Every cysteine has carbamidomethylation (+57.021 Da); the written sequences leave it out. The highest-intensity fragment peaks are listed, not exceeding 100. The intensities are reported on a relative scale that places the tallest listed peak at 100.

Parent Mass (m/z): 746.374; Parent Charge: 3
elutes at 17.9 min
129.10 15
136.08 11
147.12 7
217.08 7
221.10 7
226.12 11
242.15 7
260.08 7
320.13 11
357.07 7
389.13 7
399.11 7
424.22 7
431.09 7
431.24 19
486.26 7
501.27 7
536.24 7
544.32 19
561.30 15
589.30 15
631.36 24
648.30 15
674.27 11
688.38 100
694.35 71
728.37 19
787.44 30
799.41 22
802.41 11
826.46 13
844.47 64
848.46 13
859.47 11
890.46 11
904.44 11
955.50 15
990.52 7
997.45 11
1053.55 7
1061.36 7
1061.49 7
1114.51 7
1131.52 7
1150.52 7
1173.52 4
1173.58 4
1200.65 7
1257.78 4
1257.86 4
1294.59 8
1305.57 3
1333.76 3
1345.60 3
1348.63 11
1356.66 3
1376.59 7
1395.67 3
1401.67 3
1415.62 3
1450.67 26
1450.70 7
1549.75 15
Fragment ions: 688.38: y8, 844.47: y10, 787.44: y9, 1450.67: b13, 631.36: y7, 431.24: y5, 544.32: y6, 1549.75: b14, 826.46: y10-H2O, 136.08: Y immonium, 226.12: b2-H2O, 1294.59: b11, 217.08: SE internal, 486.26: KEVE internal, 501.27: b4, 1114.51: b10-NH3, 1131.52: b10
Ranked matches:
* DKKEVEDASEYVGVGSIAAGGR (good, 90%)
PTMs: none | Intensity explained: 45% | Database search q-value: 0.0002 | Residues the ladder does not order: D1-E4, V5-E10, A18-R22

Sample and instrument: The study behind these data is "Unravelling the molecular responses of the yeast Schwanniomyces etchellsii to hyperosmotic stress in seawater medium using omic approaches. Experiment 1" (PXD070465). The sample: organism: Schwanniomyces etchellsii; strain: CECT 11406; material: yeast cells. For digestion, trypsin was used. Instrument of acquisition: TripleTOF 6600+.